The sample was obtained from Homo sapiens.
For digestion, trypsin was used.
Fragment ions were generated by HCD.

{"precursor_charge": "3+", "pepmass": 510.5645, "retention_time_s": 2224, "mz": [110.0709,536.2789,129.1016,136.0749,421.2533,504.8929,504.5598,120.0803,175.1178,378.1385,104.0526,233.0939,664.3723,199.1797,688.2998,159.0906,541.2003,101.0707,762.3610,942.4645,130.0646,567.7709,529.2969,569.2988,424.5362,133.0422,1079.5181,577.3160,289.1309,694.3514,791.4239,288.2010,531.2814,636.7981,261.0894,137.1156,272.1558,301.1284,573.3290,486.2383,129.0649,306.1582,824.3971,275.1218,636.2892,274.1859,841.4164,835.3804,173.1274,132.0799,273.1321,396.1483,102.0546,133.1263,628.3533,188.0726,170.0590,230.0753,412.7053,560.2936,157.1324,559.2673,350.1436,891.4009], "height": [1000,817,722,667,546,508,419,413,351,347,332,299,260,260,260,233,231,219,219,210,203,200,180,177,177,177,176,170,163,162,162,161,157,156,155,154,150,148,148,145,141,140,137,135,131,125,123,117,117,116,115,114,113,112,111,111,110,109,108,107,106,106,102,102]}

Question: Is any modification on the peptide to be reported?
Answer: Reportable modification: yes; carbamidomethylation on C6.

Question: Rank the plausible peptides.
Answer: EEHYFC[Carbamidomethyl]KDFVR
Probability correct: 99%

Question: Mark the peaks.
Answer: 102.05 a(1); 110.07 immonium H; 120.08 immonium F; 133.04 immonium C(cam); 136.07 immonium Y; 175.12 y(1); 273.13 int. HY-28; 274.19 y(2); 289.13 int. C[Carbamidomethyl]K; 301.13 int. HY; 378.14 b(3)-18; 396.15 b(3); 412.71 y(6)^2; 421.25 y(3); 424.54 y(9)^3; 486.24 y(7)^2; 504.56 prec-18^3; 504.89 prec-18^3+i; 536.28 y(4); 541.20 b(4)-18; 567.77 y(8)^2; 664.37 y(5); 824.40 y(6)